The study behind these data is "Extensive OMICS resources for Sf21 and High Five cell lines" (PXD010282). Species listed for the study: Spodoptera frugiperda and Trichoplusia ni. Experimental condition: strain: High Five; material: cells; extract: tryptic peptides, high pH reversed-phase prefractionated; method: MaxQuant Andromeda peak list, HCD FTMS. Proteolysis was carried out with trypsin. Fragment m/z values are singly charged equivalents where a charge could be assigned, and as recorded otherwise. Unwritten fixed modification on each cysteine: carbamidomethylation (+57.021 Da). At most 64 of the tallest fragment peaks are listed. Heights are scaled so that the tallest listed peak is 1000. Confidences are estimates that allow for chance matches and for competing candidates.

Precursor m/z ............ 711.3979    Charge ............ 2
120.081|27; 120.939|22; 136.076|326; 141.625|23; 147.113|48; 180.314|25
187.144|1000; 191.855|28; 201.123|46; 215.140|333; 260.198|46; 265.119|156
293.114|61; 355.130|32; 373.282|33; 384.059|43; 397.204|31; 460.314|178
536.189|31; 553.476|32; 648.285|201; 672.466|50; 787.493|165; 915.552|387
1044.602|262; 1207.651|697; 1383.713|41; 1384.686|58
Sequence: TLYEQDLVSLIK - 0.99
Modifications: none | Calculated mass: 1420.7813 Da | Error: -0.1 ppm | Share of listed intensity explained: 86% | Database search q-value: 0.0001
Explained peaks: 136.076 is immonium Y; 147.113 is y1; 187.144 is a2; 201.123 is internal-SL; 215.140 is b2; 260.198 is y2; 265.119 is internal-YE-CO; 293.114 is internal-YE; 373.282 is y3; 460.314 is y4; 672.466 is y6; 787.493 is y7; 915.552 is y8; 1044.602 is y9; 1207.651 is y10